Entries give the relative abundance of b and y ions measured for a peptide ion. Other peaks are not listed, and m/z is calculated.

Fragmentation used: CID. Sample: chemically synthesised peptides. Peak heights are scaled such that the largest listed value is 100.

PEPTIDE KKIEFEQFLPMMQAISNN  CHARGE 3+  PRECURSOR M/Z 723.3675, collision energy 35
247.104 2% "y2"
334.136 7% "y3"
370.281 1% "b3"
388.221 1% "b6^2"
447.220 2% "y4"
452.250 7% "b7^2"
499.324 3% "b4"
518.257 5% "y5"
525.785 11% "b8^2"
582.327 100% "b9^2"
630.853 5% "b10^2"
646.392 7% "b5"
696.373 11% "b11^2"
775.435 4% "b6"
777.356 4% "y7"
825.923 7% "b13^2"
861.441 20% "b14^2"
903.493 3% "b7"
908.396 3% "y8"
917.983 84% "b15^2"
961.499 66% "b16^2"
1005.449 68% "y9"
1018.521 55% "b17^2"
1020.500 4% "y17^2"
1050.562 2% "b8"
1118.533 8% "y10"
1163.646 2% "b9"
1265.602 2% "y11"

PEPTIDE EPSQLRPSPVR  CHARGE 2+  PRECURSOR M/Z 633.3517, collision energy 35
520.304 2% "y9^2"
555.325 9% "y5"
568.830 100% "y10^2"
711.426 2% "y6"
1091.584 4% "b10"

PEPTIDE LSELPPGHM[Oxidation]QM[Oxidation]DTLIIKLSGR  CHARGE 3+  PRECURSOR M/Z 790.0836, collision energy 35
330.166 5% "b3"
416.222 1% "b8^2"
432.257 5% "y4"
443.250 5% "b4"
450.305 1% "y8^2"
500.829 4% "y9^2"
560.352 5% "y5"
627.286 3% "b11^2"
631.860 1% "y11^2"
637.356 3% "b6"
673.436 7% "y6"
684.800 2% "b12^2"
694.377 2% "b7"
695.890 2% "y12^2"
735.324 4% "b13^2"
769.407 60% "y13^2"
831.436 1% "b8"
837.937 2% "y14^2"
848.408 4% "b15^2"
866.448 2% "y15^2"
899.604 2% "y8"
904.950 3% "b16^2"
914.974 14% "y16^2"
963.500 100% "y17^2"
1000.651 2% "y9"
1020.042 3% "y18^2"
1025.539 4% "b18^2"
1069.055 1% "b19^2"
1084.564 3% "y19^2"
1106.530 1% "b10"
1115.678 1% "y10"
1128.080 3% "y20^2"
1368.592 2% "b12"

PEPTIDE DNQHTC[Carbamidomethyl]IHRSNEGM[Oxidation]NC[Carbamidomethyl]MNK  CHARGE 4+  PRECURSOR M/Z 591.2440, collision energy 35
230.077 8% "b2"
261.156 16% "y2"
358.136 4% "b3"
392.196 24% "y3"
407.156 12% "y6^2"
417.188 4% "b10^3"
435.667 12% "y7^2"
455.202 8% "b11^3"
495.195 12% "b4"
498.540 48% "y12^3"
500.188 4% "y8^2"
503.712 12% "b8^2"
517.224 88% "b13^3"
536.234 16% "y13^3"
552.227 44% "y4"
557.210 12% "y9^2"
566.235 72% "b14^3"
581.762 16% "b9^2"
596.242 8% "b5"
600.726 4% "y10^2"
604.250 36% "b15^3"
623.260 44% "y15^3"
625.278 12% "b10^2"
657.593 80% "b16^3"
666.270 84% "y5"
678.776 20% "y11^2"
682.300 32% "b11^2"
701.273 28% "b17^3"
711.633 44% "y17^3"
739.288 92% "b18^3"
746.821 28% "b12^2"
747.306 100% "y12^2"
749.647 16% "y18^3"
756.273 12% "b6"
775.332 76% "b13^2"
803.848 12% "y13^2"
813.305 16% "y6"
848.849 28% "b14^2"
869.357 4% "b7"
870.327 16% "y7"
883.863 8% "y14^2"
905.871 16% "b15^2"
934.387 8% "y15^2"
985.886 12% "b16^2"